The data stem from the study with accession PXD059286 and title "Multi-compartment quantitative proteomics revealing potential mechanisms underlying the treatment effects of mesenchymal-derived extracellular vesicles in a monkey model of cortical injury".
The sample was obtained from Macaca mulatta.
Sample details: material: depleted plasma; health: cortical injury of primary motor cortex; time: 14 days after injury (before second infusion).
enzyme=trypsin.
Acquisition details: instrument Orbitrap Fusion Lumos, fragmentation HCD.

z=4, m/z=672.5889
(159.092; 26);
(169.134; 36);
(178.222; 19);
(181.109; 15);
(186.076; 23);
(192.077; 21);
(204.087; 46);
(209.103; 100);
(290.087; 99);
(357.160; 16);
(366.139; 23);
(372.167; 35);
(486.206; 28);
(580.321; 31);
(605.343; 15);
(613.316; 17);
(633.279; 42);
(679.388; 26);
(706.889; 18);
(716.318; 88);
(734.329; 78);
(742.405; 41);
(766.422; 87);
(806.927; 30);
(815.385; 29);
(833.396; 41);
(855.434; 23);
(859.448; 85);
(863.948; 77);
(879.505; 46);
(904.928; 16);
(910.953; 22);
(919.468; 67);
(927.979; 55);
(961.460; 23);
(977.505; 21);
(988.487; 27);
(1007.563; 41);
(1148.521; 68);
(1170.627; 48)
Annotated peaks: y4 (580.321); y5 (679.388); y6 (766.422); y7 (879.505); y8 (1007.563); y9 (1170.627); y11++ (706.889); y12++ (742.405); y13++ (806.927); y14++ (863.948); y15++ (927.979); y16++ (977.505); b2 (209.103); b3 (372.167); b5 (486.206); b6 (633.279); b7 (734.329); b8 (833.396); b9 (961.460); b16++ (904.928); y14-NH3++ (855.434); y15-NH3++ (919.468); b7-H2O (716.318); b8-H2O (815.385); a2 (181.109)
Top candidate: AHYGGFTVQNEANKYQISVNKYR, 99%
Calculated monoisotopic mass: 2686.3252 Da
Precursor mass error: +0.5 ppm
Intensity explained: 67%
Precursor neutral mass: 2686.326 Da
Order taken from the database: A1-H2, N13-K14, N20-R23